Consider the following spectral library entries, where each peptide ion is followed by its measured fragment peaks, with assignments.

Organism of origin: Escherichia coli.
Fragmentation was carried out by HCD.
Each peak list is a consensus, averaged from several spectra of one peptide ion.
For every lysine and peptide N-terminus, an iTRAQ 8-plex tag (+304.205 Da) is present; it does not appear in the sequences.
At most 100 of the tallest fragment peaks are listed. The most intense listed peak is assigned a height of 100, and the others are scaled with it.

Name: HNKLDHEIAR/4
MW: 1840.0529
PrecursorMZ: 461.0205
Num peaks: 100
101.07 2
101.09 2
102.06 3 imm. E
105.10 2
110.07 100 imm. H
130.07 2
132.07 2
139.09 8
141.09 6
141.10 10
143.10 13
143.11 4
145.10 17
145.11 7
147.11 15
149.12 7
153.11 33
157.10 6
158.08 2
158.09 7 y1-NH3
159.11 5
160.09 3
161.11 7
162.10 3
163.10 8
163.11 13
165.12 10
166.10 11
167.06 2
170.10 2
175.12 33 y1
187.13 3
188.15 3
201.18 41
203.19 11
205.19 13
207.64 5
215.14 2
219.20 33
221.20 9
221.64 22 b1++
223.20 10
225.10 3
229.13 6 y2-NH3
239.12 2
246.16 5 y2
252.11 2
253.10 4
255.15 3
264.66 2
267.11 5
278.66 13 b2++
305.21 17 tag ion
313.18 9 y5++
315.21 2
320.88 6
323.22 22
329.88 2
330.21 11 b3+++
359.03 13
359.24 12 y3
362.19 2 int(HEI-H2O)
362.23 18
379.26 2
380.20 2 int(HEI)
382.14 5 int(DHE)
388.29 4
404.28 4
406.25 5 b5+++
414.28 4 a1
418.27 2
419.26 3
420.24 3
429.09 4
433.31 16
442.28 10 b1
451.32 4
451.94 2 b6+++
456.52 3 p-H2O++++
456.77 5 p-NH3++++
470.28 2 y4-H2O
488.29 13 y4
494.81 3 b3++
530.32 3
530.81 5
539.81 2
556.32 3 b2
573.34 2
605.33 2
608.32 2 y5-NH3
608.87 4 b5++
620.87 2
625.35 19 y5
700.41 2 y9++
740.38 9 y6
756.40 2
775.46 2 int(NKLD)
853.46 4 y7
912.52 2
1078.62 2
Match confidence: 99%

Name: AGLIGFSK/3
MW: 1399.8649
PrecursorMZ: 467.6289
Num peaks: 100
101.07 6
101.09 2
102.06 6
103.06 12
104.05 7
110.07 60
127.09 2
129.10 9
130.07 2
130.09 6
136.08 18
139.09 13
141.07 4
141.09 10
141.10 16
143.10 21
143.11 4
143.12 3
145.10 23
145.11 12
147.11 19
149.12 14
153.11 37
157.10 6
158.08 8
158.09 4
159.09 4
159.11 4
160.09 9
161.11 10
162.09 9
163.10 13
163.11 13
165.12 10
166.10 39
169.13 4
170.10 2
171.11 2
175.12 12
177.10 29
183.11 2
183.15 4
186.15 1
187.09 2
187.13 4
187.15 2
188.11 4
188.15 2
197.13 1
201.13 1
201.18 63
203.19 15
205.10 7
205.19 22
207.11 5
213.09 9
215.12 6
215.14 1
217.14 2
219.20 55
221.20 12
223.20 15
226.16 1 y1++
233.13 5
259.10 6
269.68 2 y2++
273.68 2
302.15 4
304.23 3
305.21 31 tag ion
320.17 3
323.22 11
335.14 14
348.26 3 a1
376.25 36 b1
388.28 2
405.28 4 a2
406.18 13
418.30 11
432.27 6
433.27 100 b2
436.26 3
440.28 15
450.32 3
451.32 81 y1
496.27 2
506.25 2
508.34 2
517.36 2
518.36 44 a3
524.26 4
538.35 47 y2
546.36 87 b3
551.35 14
564.40 8
659.44 11 b4
685.42 5 y3
716.46 20 b5
724.43 2 y4-H2O
742.44 18 y4
Match confidence: 99%

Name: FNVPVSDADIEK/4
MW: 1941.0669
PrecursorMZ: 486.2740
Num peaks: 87
101.07 4
102.06 26 imm. E
104.05 13
110.07 62
127.09 14
129.10 9
130.07 9
130.09 8
136.08 15
139.09 16
141.09 14
141.10 15
143.10 21
143.11 5
145.10 23
145.11 15
147.11 22
149.12 16
153.11 55
157.06 4
157.10 6
158.08 4
159.08 5
159.09 19
159.10 5
161.11 6
162.10 8
163.10 11
163.11 11
165.12 8
166.09 3
166.10 27
167.08 2
169.10 3
169.13 74
175.07 5
175.12 13
183.11 6
187.07 5
187.09 1
187.11 4
188.15 5
197.13 30
201.13 9
201.19 65
203.07 19
203.19 18
205.19 24
211.11 2
215.12 6
219.20 51
221.20 16
223.20 18
258.15 7
259.10 26
261.10 9
274.10 9 int(SDA)
284.16 8 int(PVS)
302.10 5 int(DAD)
304.23 4
305.21 33 tag ion
323.22 23
381.18 5
389.13 14 int(SDAD)
390.30 3
399.19 13 int(PVSD)
418.30 21
420.24 4
424.28 7 a1
440.28 7
441.27 3
450.32 7
451.32 88 y1
452.28 41
473.79 3
521.30 4
538.33 15 a2
562.35 13 y2-H2O
565.33 6
566.33 100 b2
580.36 29 y2
585.26 23 int(PVSDAD)
637.40 16 a3
665.40 39 b3
693.45 5 y3
861.52 4 b5
1081.56 4 y7
Match confidence: 99%

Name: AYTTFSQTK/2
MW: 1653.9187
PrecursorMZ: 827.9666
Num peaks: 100
101.07 6 imm. Q
101.09 3
103.09 2
105.10 3
110.07 48
129.10 6
136.08 9 imm. Y
139.09 19
141.09 16
141.10 17
143.10 25
143.11 9
145.10 35
145.11 17
147.11 25
149.12 18
157.10 11
158.08 9
159.11 10
160.09 11
161.11 16
162.10 13
163.10 37
163.11 20
165.12 20
166.10 59
175.12 27
188.11 6
188.15 3
201.18 100
203.12 2
203.18 28
205.19 33
216.10 2
219.19 56
221.20 11
223.20 20
233.13 3
235.12 11
259.09 6
304.23 9
305.21 25 tag ion
323.22 13
335.14 4
337.14 3
348.25 8 a1
362.23 11
373.22 3
376.25 79 b1
392.16 3
393.16 6
418.30 2
440.28 2
451.32 33 y1
474.27 17
475.27 2
511.32 11 a2
522.35 2
539.24 3
539.32 20 b2
540.23 6
552.37 14 y2
553.29 2
622.35 7 b3-H2O
640.35 13 b3
641.37 3 b3 13C
663.39 2 y3-NH3
680.42 2 y3
709.39 2
710.38 7
723.39 7 b4-H2O
726.41 38
727.29 3
727.41 47
728.41 50
741.41 8 b4
757.43 6
767.46 11 y4
810.45 3
811.40 2
819.45 2 p-NH3++
860.48 3 a5
888.47 6 b5
914.52 7 y5
957.48 3 b6-H2O
975.49 3 b6
976.49 6
1015.56 3 y6
1090.57 2
1103.57 3 b7
1116.61 6 y7
1204.62 2 b8
1279.67 9 y8
1350.73 29
1352.71 9
1436.73 7
1496.79 2
1508.79 5
1510.78 3
1512.82 3
Match confidence: 99%